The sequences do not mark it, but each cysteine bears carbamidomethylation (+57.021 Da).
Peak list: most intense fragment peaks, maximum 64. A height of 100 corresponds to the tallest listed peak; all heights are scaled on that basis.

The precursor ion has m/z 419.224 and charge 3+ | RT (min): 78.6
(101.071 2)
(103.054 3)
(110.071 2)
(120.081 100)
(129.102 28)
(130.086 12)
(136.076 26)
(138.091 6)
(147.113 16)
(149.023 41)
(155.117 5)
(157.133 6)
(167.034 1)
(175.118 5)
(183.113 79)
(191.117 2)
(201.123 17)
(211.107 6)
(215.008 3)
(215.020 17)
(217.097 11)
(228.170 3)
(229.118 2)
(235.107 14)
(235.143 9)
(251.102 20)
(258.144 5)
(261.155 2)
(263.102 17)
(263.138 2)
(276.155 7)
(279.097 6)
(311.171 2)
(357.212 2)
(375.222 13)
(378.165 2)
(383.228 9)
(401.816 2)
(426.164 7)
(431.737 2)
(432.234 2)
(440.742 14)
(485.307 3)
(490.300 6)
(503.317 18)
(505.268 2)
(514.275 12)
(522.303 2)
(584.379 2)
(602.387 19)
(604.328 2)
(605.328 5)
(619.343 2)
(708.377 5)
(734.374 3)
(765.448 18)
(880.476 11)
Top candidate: EVFDYVKVEK (very strong)
Chemical formula: C59H90N12O18
Calculated monoisotopic mass: 1254.6496 Da
Explained intensity: 67%
Measured neutral mass: 1254.650 Da
Order taken from the database: E1-V2
Fragment ions:
147.113 → y1
276.155 → y2
375.222 → y3
503.317 → y4
602.387 → y5
765.448 → y6
383.228 → y6^2+
880.476 → y7
440.742 → y7^2+
514.275 → y8^2+
229.118 → b2
129.102 → y1-18
130.086 → y1-17
258.144 → y2-18
357.212 → y3-18
485.307 → y4-18
584.379 → y5-18
431.737 → y7-18^2+
505.268 → y8-18^2+
211.107 → b2-18
201.123 → a2
228.170 → int VK
235.107 → int FD-28
235.143 → int YV-28
251.102 → int DY-28
263.102 → int FD
263.138 → int YV
279.097 → int DY
378.165 → int DYV
426.164 → int FDY
490.300 → int YVKV
120.081 → F immonium
136.076 → Y immonium

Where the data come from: The proteins were cleaved with trypsin.